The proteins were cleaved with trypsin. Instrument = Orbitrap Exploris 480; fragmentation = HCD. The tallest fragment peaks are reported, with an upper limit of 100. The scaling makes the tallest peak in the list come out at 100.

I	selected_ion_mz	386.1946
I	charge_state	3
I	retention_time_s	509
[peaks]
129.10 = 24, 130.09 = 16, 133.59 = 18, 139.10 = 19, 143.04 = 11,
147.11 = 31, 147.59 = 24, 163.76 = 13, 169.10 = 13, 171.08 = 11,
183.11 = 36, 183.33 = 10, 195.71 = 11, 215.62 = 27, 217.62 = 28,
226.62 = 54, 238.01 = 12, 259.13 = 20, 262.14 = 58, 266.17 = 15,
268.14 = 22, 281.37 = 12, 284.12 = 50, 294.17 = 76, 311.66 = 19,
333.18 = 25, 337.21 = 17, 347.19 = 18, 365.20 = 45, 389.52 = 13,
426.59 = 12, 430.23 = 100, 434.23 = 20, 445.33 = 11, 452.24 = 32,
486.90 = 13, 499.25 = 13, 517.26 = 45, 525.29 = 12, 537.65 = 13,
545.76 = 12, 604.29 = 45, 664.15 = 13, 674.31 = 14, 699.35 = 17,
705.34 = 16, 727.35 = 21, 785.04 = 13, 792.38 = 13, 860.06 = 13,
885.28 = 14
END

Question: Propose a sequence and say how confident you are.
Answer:
1. RHASTSSPADK	99%

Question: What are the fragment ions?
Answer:
129.10: y1-H2O
130.09: y1-NH3
147.11: y1
147.59: b2++
169.10: int(PA)
183.11: b3++
215.62: y4++
217.62: b4-H2O++
226.62: b4++
259.13: y5++
262.14: y2
266.17: a2
268.14: b5-H2O++
284.12: int(PAD)
294.17: b2
311.66: b6-H2O++
333.18: y3
337.21: a3
347.19: b3-H2O
365.20: b3
430.23: y4
434.23: b4-H2O
452.24: b4
499.25: y5-H2O
517.26: y5
604.29: y6
699.35: a7
705.34: y7
727.35: b7
792.38: y8

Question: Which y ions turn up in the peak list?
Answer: y1, y2, y3, y4, y5, y6, y7 and y8.

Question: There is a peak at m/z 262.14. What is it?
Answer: m/z 262.14 = y2; the last 2 residues (DK), charge 1+.

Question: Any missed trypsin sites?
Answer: 1, C-terminal to R1.